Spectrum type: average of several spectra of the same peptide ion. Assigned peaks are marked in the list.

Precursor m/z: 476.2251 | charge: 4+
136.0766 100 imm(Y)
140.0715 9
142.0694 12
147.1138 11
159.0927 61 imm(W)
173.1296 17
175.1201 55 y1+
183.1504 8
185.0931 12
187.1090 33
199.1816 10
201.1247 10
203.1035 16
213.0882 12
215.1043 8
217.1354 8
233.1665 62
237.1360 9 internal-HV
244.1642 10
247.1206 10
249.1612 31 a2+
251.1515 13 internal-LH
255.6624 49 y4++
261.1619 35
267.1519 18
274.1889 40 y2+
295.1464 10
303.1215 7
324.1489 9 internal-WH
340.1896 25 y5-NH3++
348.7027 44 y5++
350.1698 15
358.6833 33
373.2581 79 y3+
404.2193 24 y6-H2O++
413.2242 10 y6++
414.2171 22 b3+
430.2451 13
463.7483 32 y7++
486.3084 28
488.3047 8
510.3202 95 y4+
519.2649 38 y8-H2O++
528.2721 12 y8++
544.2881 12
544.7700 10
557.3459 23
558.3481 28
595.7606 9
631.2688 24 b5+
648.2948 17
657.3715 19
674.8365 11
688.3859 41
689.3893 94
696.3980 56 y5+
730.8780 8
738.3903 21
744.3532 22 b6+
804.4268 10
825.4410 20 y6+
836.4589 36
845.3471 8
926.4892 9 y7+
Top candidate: YLHCNLCETEWHVVR
Estimated probability: 99%
Molecular formula: C84H124N24O23S2; Theoretical neutral mass: 1900.8713 Da; Intensity explained: 53%; Taxon: Escherichia coli

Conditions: Taxon: Escherichia coli. The method of fragmentation was HCD.